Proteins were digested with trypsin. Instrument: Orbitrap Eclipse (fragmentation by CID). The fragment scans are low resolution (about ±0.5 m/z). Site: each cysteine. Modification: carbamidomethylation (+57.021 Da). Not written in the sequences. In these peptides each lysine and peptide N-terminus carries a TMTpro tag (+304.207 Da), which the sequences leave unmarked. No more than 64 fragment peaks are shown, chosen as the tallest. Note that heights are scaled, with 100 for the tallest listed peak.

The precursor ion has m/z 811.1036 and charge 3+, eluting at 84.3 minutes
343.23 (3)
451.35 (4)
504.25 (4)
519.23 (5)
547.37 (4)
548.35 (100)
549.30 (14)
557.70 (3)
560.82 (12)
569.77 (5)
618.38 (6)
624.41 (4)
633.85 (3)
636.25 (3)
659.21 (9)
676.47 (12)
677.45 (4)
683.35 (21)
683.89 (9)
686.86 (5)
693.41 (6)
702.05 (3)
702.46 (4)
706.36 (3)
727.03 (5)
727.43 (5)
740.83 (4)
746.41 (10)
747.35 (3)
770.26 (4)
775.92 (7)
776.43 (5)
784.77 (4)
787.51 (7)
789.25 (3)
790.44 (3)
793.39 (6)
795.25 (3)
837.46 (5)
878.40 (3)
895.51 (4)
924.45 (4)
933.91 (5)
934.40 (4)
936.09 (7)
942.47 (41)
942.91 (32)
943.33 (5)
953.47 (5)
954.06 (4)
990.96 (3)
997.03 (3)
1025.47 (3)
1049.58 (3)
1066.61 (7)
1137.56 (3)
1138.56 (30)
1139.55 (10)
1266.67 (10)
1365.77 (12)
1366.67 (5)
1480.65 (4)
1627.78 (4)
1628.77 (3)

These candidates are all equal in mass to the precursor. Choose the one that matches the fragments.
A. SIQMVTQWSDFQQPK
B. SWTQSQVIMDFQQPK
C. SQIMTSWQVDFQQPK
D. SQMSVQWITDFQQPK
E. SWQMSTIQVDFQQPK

SWQMSTIQVDFQQPK, option E.

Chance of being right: 0.99
Assigned peaks: 451.35 = y1 +K, 548.35 = y2 +P, 676.47 = y3 +Q, 1066.61 = y6 +DFQ, 706.36 = b3 +SWQ, 837.46 = b4 +M, 924.45 = b5 +S, 1025.47 = b6 +T, 1138.56 = b7 +I, 569.77 = b7(2+), 1266.67 = b8 +Q, 633.85 = b8(2+), 1365.77 = b9 +V, 683.35 = b9(2+), 1480.65 = b10 +D, 740.83 = b10(2+), 1627.78 = b11 +F, 878.40 = b12(2+) +Q, 942.47 = b13(2+) +Q, 990.96 = b14(2+) +P, 787.51 = y4-17, 1049.58 = y6-17, 746.41 = y10-17(2+), 560.82 = b7-18(2+), 549.30 = y2 13C, 677.45 = y3 13C, 1139.55 = b7 13C, 1366.67 = b9 13C, 1628.77 = b11 13C